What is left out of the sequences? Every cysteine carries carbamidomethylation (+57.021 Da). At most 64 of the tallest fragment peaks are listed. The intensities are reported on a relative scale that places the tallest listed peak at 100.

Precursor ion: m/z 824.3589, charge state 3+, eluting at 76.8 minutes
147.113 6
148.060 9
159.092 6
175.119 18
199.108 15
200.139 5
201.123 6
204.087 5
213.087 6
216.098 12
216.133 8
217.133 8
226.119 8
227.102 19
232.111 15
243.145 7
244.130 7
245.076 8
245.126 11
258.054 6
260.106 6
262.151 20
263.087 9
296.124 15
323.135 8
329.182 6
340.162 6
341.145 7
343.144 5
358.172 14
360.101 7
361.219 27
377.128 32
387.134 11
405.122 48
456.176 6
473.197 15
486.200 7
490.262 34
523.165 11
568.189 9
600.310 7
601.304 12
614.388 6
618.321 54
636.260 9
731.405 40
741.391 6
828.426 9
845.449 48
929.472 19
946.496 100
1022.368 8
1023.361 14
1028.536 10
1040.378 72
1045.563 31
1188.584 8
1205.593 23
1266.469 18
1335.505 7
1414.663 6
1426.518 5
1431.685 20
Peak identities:
y1 +R: 175.119
y2 +S: 262.151
y3 +V: 361.219
y4 +E: 490.262
y5 +Q: 618.321
y6 +L: 731.405
y7 +N: 845.449
y8 +T: 946.496
y9 +V: 1045.563
y10 +C: 1205.593
y12 +PE: 1431.685
b2 +CN(-17.03): 258.054
b3 +F: 405.122
b4 +Y: 568.189
b8: 1040.378
b10 +PE: 1266.469
y2-17: 245.126
y5-18: 600.310
y7-17: 828.426
y8-17: 929.472
y9-17: 1028.536
y12-17: 1414.663
b8-18: 1022.368
b8-17: 1023.361
a3: 377.128
internal PE-28: 199.108
internal VT: 201.123
internal DP: 213.087
internal TN: 216.098
internal KD-28: 216.133
internal PE: 227.102
internal CV-28: 232.111
internal NK: 243.145
internal KD: 244.130
internal CV: 260.106
internal TNL: 329.182
internal DNK: 358.172
internal PEC: 387.134
internal DNKD: 473.197
internal PECV: 486.200
Candidate: CN(-17.03)FYDNKDPECVTNLQEVSR (prob. 70%)
Neutral mass: 2470.055 Da

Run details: The sample derives from Equus caballus. Cleavage enzyme: trypsin. Peptide fragmentation: HCD.